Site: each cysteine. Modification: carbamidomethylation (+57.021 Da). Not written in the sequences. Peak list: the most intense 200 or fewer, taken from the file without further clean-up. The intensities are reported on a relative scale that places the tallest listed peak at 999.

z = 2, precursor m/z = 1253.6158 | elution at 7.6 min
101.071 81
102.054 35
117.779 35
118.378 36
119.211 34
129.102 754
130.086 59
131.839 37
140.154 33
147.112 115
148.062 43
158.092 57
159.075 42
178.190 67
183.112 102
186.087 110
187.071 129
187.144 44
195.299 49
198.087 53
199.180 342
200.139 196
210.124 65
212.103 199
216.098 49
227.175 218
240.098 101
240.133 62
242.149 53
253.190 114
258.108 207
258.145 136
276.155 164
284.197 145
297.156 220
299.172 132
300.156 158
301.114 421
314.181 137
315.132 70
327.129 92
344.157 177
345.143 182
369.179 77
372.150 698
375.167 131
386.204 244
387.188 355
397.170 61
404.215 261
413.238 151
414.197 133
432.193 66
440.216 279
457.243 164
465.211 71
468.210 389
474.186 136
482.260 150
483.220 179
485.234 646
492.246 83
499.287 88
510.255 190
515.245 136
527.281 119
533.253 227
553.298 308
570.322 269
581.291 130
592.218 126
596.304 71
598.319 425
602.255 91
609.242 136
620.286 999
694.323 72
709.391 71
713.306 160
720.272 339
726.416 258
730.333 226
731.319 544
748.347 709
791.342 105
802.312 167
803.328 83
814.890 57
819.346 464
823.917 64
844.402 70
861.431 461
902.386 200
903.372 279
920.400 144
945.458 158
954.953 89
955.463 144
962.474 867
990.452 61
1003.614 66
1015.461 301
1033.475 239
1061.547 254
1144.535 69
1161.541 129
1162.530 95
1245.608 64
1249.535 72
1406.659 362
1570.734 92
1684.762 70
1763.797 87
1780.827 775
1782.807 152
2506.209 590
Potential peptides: {"ILGENAKPNYGCQVTIQSEQEK": 0.99}
Theoretical neutral mass: 2505.2170 Da | Precursor error: +0.0 ppm | Intensity explained: 68% | Measured neutral mass: 2505.217 Da | Order not fixed by the main ion series: P8-Y10, G11-Q13
Labelled peaks: 147.112 is y1; 276.155 is y2; 404.215 is y3; 533.253 is y4; 620.286 is y5; 748.347 is y6; 861.431 is y7; 962.474 is y8; 1061.547 is y9; 1406.659 is y12; 1780.827 is y15; 954.953 is y16^2; 227.175 is b2; 284.197 is b3; 413.238 is b4; 527.281 is b5; 598.319 is b6; 726.416 is b7; 129.102 is y1-H2O; 130.086 is y1-NH3; 258.145 is y2-H2O; 386.204 is y3-H2O; 387.188 is y3-NH3; 515.245 is y4-H2O; 730.333 is y6-H2O; 731.319 is y6-NH3; 844.402 is y7-NH3; 945.458 is y8-NH3; 1763.797 is y15-NH3; 510.255 is b5-NH3; 581.291 is b6-NH3; 709.391 is b7-NH3; 814.890 is b15-NH3^2; 199.180 is a2; 499.287 is a5; 570.322 is a6; 2506.209 is precursor; 158.092 is internal-NA-CO; 159.075 is internal-GE-CO; 186.087 is internal-NA; 187.071 is internal-GE; 198.087 is internal-QS-H2O; 200.139 is internal-AK; 212.103 is internal-PN; 216.098 is internal-QS; 240.098 is internal-EQ-H2O; 242.149 is internal-IQ; 258.108 is internal-EQ; 300.156 is internal-LGE; 301.114 is internal-GEN; 314.181 is internal-NAK; 327.129 is internal-QSE-H2O; 345.143 is internal-QSE; 372.150 is internal-GENA; 375.167 is internal-PNY; 414.197 is internal-LGEN; 474.186 is internal-SEQE; 592.218 is internal-PNYGC; 720.272 is internal-PNYGCQ; 101.071 is imm Q; 102.054 is imm E; 955.463 is y16^2 13C

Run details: Conditions of this sample: material: cells. Enzyme: trypsin. Source instrument: Orbitrap Fusion Lumos.